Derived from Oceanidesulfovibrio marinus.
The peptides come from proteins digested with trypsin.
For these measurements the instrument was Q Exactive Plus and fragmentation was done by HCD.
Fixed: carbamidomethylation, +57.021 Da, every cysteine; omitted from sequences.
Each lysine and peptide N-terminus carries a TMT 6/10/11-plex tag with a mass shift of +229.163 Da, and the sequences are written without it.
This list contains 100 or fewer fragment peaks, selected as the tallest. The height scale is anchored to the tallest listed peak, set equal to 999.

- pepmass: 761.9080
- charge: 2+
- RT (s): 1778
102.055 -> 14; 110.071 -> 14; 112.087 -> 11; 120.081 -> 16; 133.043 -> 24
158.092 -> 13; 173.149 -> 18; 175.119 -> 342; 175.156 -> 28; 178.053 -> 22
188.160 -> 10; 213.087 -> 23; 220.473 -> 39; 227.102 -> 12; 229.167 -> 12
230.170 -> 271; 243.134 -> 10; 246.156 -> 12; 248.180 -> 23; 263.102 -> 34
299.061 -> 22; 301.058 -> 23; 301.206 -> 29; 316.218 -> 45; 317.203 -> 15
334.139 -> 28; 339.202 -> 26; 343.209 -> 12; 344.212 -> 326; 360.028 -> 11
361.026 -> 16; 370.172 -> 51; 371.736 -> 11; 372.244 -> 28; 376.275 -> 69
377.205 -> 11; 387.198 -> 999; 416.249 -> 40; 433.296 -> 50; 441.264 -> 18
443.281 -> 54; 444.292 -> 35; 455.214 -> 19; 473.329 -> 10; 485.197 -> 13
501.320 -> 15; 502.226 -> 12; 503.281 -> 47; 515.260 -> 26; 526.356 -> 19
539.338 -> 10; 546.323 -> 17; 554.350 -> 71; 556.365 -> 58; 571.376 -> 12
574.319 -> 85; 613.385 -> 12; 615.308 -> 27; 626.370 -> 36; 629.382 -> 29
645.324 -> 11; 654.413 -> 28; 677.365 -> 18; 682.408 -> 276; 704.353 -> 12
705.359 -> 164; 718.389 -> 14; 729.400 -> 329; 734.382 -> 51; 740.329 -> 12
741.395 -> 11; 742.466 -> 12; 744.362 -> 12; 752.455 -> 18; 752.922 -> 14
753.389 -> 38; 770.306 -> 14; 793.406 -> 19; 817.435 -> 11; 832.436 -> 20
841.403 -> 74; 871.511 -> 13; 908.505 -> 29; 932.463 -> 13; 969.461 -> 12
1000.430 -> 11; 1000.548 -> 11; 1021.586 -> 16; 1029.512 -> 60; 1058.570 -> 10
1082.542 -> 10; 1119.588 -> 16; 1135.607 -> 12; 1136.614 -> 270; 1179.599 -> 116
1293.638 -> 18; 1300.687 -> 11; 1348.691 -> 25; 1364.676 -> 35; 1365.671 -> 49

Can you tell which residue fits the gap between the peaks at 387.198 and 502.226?
The distance between the peaks is 115.028, which fits the residue mass of aspartate (D), 115.027.

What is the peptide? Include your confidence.
NPLQPEIDPDR (confidence 99%)

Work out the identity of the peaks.
175.119 → y1
387.198 → y3
502.226 → y4
615.308 → y5
841.403 → y7
969.461 → y8
1082.542 → y9
1179.599 → y10
344.212 → b1
441.264 → b2
554.350 → b3
682.408 → b4
908.505 → b6
1021.586 → b7
1136.614 → b8
1348.691 → b10
158.092 → y1-NH3
370.172 → y3-NH3
485.197 → y4-NH3
1119.588 → b8-NH3
316.218 → a1
526.356 → a3
654.413 → a4
753.389 → precursor-NH3++
213.087 → int. DP
227.102 → int. PE
243.134 → int. EI
339.202 → int. PLQ
455.214 → int. PEID
102.055 → imm E
112.087 → imm R-NH3
230.170 → cleaved tag

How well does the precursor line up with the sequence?
Theoretical m/z 761.9068; mass error +1.6 ppm.